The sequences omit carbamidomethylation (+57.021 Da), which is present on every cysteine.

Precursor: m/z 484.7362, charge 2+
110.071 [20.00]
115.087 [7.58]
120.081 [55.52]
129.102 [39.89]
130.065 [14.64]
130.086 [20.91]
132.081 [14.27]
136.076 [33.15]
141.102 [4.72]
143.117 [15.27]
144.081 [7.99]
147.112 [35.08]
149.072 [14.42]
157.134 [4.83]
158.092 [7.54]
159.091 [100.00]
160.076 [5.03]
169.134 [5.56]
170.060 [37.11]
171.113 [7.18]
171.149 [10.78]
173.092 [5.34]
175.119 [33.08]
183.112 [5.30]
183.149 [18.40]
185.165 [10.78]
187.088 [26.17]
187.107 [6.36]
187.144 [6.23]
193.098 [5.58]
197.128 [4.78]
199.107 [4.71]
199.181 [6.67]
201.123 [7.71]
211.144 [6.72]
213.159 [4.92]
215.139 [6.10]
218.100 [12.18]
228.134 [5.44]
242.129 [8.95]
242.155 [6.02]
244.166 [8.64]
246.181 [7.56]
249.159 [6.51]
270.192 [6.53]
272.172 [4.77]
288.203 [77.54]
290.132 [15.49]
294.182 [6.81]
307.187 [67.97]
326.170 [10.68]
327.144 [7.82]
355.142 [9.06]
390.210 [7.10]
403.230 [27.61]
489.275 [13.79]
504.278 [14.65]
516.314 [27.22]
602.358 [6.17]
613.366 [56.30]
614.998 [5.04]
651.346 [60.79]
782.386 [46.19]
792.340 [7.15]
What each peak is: 175.119 = y1 +R; 288.203 = y2 +I; 504.278 = y4 +SE; 651.346 = y5 +F; 782.386 = y6 +M; 158.092 = y1-NH3; 270.192 = y2-H2O; 290.132 = a2; 120.081 = imm(F); 159.091 = imm(W)
Top candidate: WMFSEIR
Reliability: very high
Formula: C45H65N11O11S | Precursor error: -0.7 ppm | Explained intensity: 36% | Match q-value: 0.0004

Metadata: The study's record names Homo sapiens and Mus musculus. Sample details: strain: C57BL/6; material: cerebellum; genotype: Sacs knockout; extract: whole tissue lysate (8 M urea); method: Orbitrap Exploris 480. Enzyme: trypsin. Fragmentation mode: HCD.